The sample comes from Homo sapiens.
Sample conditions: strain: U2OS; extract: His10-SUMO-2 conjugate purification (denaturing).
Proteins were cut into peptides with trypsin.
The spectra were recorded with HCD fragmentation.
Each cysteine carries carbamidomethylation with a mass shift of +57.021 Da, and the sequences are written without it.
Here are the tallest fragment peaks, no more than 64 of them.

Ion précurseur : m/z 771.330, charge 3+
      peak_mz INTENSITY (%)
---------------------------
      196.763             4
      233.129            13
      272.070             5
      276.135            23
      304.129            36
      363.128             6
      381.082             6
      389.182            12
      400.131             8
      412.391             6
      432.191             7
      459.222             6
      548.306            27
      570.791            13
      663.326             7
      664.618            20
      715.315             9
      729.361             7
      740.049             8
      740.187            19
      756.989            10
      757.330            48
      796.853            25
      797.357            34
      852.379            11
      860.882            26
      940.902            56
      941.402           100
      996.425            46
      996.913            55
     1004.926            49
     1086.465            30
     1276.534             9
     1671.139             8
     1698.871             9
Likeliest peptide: [+43.0058]-PYQCQYCEYRSADSSNLK
Confidence: 0.99
Competing matches: none
Modifications: carbamylation on the N-terminus | Calculated mass: 2310.9634 Da | Cleavages seen: 9 of 17 | Neutral mass: 2310.968 Da
Peaks accounted for: 276.135 -> a2; 304.129 -> b2; 432.191 -> b3; 548.306 -> y5; 570.791 -> y10^2+; 663.326 -> y6; 715.315 -> y12^2+; 796.853 -> y13^2+; 797.357 -> y13^2+ isotope; 852.379 -> y14-17^2+; 860.882 -> y14^2+; 940.902 -> y15^2+; 941.402 -> y15^2+ isotope; 996.425 -> y16-17^2+; 1004.926 -> y16^2+; 1086.465 -> y17^2+